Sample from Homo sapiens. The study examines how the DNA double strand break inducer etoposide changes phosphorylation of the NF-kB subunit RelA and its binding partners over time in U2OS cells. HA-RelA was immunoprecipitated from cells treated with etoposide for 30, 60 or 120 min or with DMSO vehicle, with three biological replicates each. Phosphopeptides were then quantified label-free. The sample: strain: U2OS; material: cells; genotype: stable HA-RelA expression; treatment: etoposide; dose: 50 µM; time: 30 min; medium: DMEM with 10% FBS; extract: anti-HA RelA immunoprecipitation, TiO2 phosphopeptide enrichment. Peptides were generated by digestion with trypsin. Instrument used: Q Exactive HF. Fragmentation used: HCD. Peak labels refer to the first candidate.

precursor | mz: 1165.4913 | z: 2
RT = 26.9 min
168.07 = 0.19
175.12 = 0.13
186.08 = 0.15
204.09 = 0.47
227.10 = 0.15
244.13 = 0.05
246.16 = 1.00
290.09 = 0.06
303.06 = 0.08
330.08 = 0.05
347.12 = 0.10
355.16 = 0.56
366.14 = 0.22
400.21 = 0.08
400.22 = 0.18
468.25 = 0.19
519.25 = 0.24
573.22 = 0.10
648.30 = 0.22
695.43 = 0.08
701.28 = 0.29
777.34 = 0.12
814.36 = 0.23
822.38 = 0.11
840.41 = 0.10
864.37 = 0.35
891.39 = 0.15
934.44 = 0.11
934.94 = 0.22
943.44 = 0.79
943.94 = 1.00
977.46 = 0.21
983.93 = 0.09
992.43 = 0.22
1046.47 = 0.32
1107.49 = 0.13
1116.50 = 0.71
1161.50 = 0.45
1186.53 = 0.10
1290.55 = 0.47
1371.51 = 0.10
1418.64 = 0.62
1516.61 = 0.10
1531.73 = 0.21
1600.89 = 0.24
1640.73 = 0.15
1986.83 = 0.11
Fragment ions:
175.12,y(1) +R
246.16,y(2) +A
519.25,y(5) +SAD
648.30,y(6) +E
777.34,y(7) +E
864.37,y(8) +S
977.46,y(9) +L
1516.61,y(13)
992.43,y(17)(2+)
347.12,b(4)
573.22,b(6) +PE
701.28,b(7) +Q
814.36,b(8) +I
1186.53,b(11) +KED
1046.47,y(10)-98
1161.50,y(11)-98
1290.55,y(12)-98
1371.51,y(12)-17
1418.64,y(13)-98
1531.73,y(14)-98
943.44,y(17)-98(2+)
1986.83,b(19)-98
1116.50,parent-98(2+)
227.10,int PE
355.16,int PEQ
468.25,int PEQI
943.94,y(17)-98(2+) iso1
Best candidate: SSGDPEQIKEDS(ph)LSEESADAR
Confidence in the match: very high
Modifications: phosphorylation on S12
Calculated mass: 2328.9595 Da
Error: +3.7 ppm
Source protein: Serine/threonine-protein kinase RIO2 (RIOK2, Q9BVS4)
Protein positions: 369-389
Observed mass: 2328.968 Da